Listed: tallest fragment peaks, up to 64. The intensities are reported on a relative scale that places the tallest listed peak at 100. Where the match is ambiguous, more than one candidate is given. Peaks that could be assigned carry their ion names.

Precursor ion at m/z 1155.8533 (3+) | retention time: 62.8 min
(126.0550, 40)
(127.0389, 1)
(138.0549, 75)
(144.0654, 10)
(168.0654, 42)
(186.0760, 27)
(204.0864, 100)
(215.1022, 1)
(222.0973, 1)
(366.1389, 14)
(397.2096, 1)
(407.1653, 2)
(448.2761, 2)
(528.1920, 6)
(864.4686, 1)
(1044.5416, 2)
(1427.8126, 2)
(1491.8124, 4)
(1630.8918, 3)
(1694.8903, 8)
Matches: none found

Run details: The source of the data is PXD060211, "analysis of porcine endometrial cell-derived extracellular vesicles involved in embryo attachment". The specimen is from Sus scrofa domesticus. Sample details: strain: primary endometrial cells; material: extracellular vesicles from cell culture medium; medium: DMEM without fetal bovine serum. Protein digestion was performed with trypsin. The data come from Q Exactive.